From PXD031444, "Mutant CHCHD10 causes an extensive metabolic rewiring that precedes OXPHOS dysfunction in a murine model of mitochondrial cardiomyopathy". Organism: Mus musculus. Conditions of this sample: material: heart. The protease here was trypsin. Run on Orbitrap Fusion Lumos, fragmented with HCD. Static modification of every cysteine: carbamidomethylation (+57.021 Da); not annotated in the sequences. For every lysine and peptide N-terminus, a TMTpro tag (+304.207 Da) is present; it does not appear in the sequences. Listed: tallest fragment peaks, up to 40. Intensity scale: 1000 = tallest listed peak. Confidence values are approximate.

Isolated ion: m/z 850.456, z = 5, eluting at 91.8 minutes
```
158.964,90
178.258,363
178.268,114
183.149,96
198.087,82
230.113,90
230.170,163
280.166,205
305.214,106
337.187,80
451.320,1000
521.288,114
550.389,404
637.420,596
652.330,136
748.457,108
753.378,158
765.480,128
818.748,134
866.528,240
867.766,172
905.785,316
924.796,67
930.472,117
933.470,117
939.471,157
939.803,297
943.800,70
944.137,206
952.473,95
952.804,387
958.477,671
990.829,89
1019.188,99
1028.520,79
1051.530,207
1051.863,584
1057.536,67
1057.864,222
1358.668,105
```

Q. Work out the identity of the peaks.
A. y(1) = 451.320; y(2) = 550.389; y(3) = 637.420; y(4) = 765.480; y(5) = 866.528; b(2) = 521.288; b(3) = 652.330; b(4) = 753.378; b(15)+++ = 818.748; b(16)+++ = 867.766; b(17)+++ = 905.785; b(18)+++ = 939.471; b(19)+++ = 958.477; b(20)+++ = 990.829; b(21)+++ = 1028.520; b(22)+++ = 1057.536; y(4)-NH3 = 748.457; int TQ = 230.113; cleaved tag = 305.214; b(18)+++ 13C = 939.803; b(22)+++ 13C = 1057.864

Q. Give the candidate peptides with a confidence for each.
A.
- SEMTPEELQKREEEEFNTGPLSVLTQSVK (99%)

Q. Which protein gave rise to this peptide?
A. Small nuclear ribonucleoprotein Sm D2 (Snrpd2, P62317), residues 9 to 37.